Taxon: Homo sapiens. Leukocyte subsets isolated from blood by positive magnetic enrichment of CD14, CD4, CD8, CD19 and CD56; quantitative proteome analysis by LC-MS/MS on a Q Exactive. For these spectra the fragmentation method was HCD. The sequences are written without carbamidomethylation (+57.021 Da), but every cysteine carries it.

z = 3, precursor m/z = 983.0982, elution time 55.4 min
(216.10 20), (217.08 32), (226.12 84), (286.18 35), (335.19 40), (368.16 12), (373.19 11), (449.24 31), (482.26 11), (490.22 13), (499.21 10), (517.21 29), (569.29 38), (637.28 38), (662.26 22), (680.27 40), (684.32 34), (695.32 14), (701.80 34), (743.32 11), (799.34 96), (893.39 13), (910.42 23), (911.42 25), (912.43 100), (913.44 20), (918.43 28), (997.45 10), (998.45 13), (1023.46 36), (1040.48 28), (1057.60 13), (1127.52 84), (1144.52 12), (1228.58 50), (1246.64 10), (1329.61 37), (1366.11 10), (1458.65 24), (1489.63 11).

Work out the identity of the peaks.
335.19 y3 | 482.26 y4 | 569.29 y5 | 684.32 y6 | 799.34 y7 | 912.43 y8 | 1040.48 y9 | 1127.52 y10 | 1228.58 y11 | 1329.61 y12 | 1458.65 y13 | 1366.11 y24^2+ | 217.08 b2 | 1489.63 b13 | 1023.46 y9-NH3 | 893.39 b8-H2O | 216.10 internal-SQ | 226.12 internal-PQ | 373.19 internal-PQF | 695.32 internal-PQFQGH

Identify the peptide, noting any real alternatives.
SEPQFQGHSQSFEETTSQIDDSFSTK
Certainty: firm, 99%
Competing matches: none in contention

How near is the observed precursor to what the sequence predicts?
That is an error of -2.2 ppm, since the calculated m/z is 983.1003.

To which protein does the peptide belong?
Beta/gamma crystallin domain-containing protein 1 (CRYBG1, Q9Y4K1), residues 1829 to 1854.